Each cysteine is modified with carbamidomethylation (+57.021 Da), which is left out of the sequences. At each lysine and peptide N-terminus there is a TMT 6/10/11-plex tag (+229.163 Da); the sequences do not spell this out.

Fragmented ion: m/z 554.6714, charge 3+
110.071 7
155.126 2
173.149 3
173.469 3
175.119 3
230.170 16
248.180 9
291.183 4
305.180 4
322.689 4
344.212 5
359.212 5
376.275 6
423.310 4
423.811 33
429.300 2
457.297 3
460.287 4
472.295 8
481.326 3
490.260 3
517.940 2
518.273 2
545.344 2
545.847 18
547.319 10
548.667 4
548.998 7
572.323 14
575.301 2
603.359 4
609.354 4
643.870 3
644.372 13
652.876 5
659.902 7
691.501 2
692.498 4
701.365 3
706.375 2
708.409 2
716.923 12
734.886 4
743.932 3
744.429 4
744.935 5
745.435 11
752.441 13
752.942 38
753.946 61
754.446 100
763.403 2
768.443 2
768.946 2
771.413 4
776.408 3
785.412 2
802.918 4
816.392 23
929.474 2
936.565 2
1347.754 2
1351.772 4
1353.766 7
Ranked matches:
1. NLDEDIKK	99%
Elemental formula: C65[13C]12H131N14[15N]3O22 | Error: -2.7 ppm | Bond coverage: 7 of 7 | Organism: Chaetomium thermophilum | Measured neutral mass: 1660.992 Da | Order taken from the database: none
Fragment annotation: 230.170: whole tag, 344.212: b1, 376.275: y1, 423.811: y3++, 429.300: a2, 457.297: b2, 481.326: y4++, 545.847: y5++, 548.667: parent-H2O+++, 548.998: parent-NH3+++, 572.323: b3, 603.359: y6++, 643.870: b7++, 659.902: y7++, 701.365: b4, 816.392: b5, 929.474: b6

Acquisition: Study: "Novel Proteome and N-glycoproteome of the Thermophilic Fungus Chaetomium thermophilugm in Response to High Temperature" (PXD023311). The sample is from Thermochaetoides thermophila. Recorded for this sample: strain: CGMCC 3.17990; material: mycelium; medium: CCM medium; time: 3 days growth; temperature: 30, 50 and 55 °C mixed in one TMT set; fraction: 12. Digestion protease: trypsin. Peptides were fragmented with HCD and the spectra were recorded on Q Exactive Plus.